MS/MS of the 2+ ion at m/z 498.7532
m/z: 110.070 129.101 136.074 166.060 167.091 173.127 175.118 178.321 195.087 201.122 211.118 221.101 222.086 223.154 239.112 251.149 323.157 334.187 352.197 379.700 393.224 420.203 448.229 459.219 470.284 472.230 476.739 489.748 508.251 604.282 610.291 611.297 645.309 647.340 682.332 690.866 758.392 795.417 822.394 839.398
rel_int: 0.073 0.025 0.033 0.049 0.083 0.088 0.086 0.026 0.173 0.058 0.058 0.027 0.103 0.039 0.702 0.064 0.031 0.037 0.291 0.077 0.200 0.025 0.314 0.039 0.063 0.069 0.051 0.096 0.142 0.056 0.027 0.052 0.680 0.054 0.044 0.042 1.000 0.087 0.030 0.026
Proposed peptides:
- THLHDFAR: secure, 99%
Formula: C44H65N15O12
Bonds covered: 6 of 7
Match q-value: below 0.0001
Cleavage: one end was not made by the enzyme
Peak assignments: y1+ 175.118; y3+ 393.224; y4+ 508.251; y5+ 645.309; y5++ 323.157; y6+ 758.392; y6++ 379.700; y7++ 448.229; b2+ 239.112; b3+ 352.197; b5+ 604.282; b7+ 822.394; b2-H2O+ 221.101; b3-H2O+ 334.187; a2+ 211.118; precursor-H2O++ 489.748; int. HL-CO 223.154; int. HL 251.149; H immonium 110.070

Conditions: Species listed for the study: Yarrowia lipolytica and Rhodotorula toruloides. Protease used: trypsin. Fragmentation used: HCD.